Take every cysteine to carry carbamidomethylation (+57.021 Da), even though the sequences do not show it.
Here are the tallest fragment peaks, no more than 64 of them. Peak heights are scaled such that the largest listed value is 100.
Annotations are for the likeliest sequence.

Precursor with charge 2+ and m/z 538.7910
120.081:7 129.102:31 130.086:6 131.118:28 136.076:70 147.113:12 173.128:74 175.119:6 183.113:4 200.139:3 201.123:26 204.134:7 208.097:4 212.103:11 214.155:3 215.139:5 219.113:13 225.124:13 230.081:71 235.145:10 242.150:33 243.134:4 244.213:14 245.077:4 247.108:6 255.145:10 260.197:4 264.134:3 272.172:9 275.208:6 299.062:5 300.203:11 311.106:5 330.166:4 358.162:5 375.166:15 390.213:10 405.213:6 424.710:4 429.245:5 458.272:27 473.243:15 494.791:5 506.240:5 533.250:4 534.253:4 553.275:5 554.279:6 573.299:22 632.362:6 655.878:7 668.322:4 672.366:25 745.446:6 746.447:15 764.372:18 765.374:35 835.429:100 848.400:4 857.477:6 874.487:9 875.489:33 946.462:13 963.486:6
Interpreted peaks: 175.119 = y1 +R, 272.172 = y2 +P, 458.272 = y4 +SV, 573.299 = y5 +D, 672.366 = y6 +V, 835.429 = y7 +Y, 963.486 = y8 +Q, 242.150 = b2 +IQ, 405.213 = b3 +Y, 255.145 = y2-NH3, 946.462 = y8-NH3, 473.243 = y8-H2O++, 225.124 = b2-NH3, 214.155 = a2, 136.076 = imm(Y)
Peptide: IQYVDSVPR
Confidence: 0.99
Mods: none
Elemental formula: C48H77N13O15
Monoisotopic mass: 1075.5662 Da
Precursor neutral mass: 1075.567 Da

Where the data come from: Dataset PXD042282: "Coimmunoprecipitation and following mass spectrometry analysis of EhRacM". organism=Entamoeba histolytica HM-1:IMSS. Sample details: strain: HM-1:IMSS; material: trophozoites; genotype: HA-EhRacM overexpression; treatment: DSP crosslinking; medium: BIS medium; extract: anti-HA co-immunoprecipitation eluate. The proteins underwent trypsin digestion. The peptides were measured on Orbitrap Fusion Lumos.